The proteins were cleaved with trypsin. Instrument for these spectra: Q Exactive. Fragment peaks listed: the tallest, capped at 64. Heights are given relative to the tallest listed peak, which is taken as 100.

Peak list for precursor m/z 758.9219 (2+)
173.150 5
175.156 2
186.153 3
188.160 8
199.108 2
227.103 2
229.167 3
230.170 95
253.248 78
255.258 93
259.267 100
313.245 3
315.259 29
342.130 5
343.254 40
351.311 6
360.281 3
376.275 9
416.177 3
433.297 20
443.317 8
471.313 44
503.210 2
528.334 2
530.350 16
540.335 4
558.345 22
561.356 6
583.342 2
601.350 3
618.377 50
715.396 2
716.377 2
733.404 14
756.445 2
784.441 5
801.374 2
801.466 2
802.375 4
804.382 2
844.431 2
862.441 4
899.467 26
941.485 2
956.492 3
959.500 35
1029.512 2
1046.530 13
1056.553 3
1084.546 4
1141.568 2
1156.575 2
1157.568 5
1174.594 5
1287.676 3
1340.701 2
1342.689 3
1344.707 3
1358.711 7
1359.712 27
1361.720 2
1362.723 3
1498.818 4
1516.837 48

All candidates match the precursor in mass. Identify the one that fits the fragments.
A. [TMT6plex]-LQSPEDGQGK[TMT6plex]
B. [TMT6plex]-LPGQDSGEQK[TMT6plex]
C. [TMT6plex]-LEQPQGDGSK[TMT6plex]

Selected: A, [TMT6plex]-LQSPEDGQGK[TMT6plex].

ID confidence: confident, 99%
Peak labels:
376.275,y1
433.297,y2
561.356,y3
618.377,y4
733.404,y5
862.441,y6
959.500,y7
1046.530,y8
1174.594,y9
343.254,b1
471.313,b2
558.345,b3
784.441,b5
899.467,b6
956.492,b7
1084.546,b8
1141.568,b9
601.350,y4-NH3
715.396,y5-H2O
716.377,y5-NH3
844.431,y6-H2O
941.485,y7-H2O
1029.512,y8-NH3
1156.575,y9-H2O
1157.568,y9-NH3
540.335,b3-H2O
315.259,a1
443.317,a2
530.350,a3
756.445,a5
1056.553,a8
1516.837,p
199.108,int PE-CO
227.103,int PE
342.130,int PED
230.170,cleaved tag